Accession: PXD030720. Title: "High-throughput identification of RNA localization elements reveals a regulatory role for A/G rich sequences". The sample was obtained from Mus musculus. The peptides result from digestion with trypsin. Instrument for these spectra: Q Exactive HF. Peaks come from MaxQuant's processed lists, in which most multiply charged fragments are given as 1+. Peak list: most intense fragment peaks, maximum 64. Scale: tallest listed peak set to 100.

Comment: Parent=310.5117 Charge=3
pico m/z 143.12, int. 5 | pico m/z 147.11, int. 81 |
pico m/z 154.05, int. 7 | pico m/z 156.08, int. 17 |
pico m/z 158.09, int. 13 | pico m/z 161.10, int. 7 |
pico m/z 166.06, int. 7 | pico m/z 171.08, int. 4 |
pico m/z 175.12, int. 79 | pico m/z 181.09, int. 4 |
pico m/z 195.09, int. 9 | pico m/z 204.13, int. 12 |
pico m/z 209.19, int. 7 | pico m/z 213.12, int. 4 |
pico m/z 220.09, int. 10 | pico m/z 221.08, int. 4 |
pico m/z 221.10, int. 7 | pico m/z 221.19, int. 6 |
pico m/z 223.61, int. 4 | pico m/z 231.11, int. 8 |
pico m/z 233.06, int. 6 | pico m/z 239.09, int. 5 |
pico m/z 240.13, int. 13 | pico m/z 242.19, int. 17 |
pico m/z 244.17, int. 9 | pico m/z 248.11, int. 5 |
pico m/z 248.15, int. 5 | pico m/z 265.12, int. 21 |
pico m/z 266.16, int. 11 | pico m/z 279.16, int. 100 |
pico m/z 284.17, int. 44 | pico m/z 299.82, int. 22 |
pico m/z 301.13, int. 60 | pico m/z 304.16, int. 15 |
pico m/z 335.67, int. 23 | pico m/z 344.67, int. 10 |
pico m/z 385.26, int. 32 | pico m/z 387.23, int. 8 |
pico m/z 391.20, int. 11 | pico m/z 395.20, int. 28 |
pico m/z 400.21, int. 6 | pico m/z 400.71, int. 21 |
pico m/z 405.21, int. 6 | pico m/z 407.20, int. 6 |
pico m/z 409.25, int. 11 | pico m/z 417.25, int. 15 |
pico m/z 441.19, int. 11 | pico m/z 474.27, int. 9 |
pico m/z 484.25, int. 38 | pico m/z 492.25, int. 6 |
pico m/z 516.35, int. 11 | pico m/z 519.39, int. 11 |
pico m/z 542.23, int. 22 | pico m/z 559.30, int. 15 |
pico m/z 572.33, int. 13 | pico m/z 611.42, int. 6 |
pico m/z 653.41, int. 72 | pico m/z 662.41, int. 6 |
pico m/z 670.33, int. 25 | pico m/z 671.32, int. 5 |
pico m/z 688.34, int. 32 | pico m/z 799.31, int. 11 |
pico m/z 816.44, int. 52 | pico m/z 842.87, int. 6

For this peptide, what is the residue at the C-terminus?
Lysine (K)

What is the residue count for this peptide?
7 residues long.

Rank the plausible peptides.
1) LKEFQHK, 0.99

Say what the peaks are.
147.11 (y1), 284.17 (y2), 559.30 (y4), 688.34 (y5), 344.67 (y5^2+), 816.44 (y6), 242.19 (b2), 266.16 (y2-H2O), 395.20 (y3-NH3), 670.33 (y5-H2O), 671.32 (y5-NH3), 335.67 (y5-H2O^2+), 400.21 (y6-NH3^2+), 405.21 (internal-KEF), 542.23 (internal-EFQH)

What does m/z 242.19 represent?
Ion b2 is the peak at m/z 242.19: the first 2 residues (LK), charge 1+.

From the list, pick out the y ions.
y1, y2, y4, y5 and y6.

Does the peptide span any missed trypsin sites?
1, C-terminal to K2.

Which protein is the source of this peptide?
Pentatricopeptide repeat-containing protein 2, mitochondrial (Ptcd2, Q8R3K3), residues 48 to 54.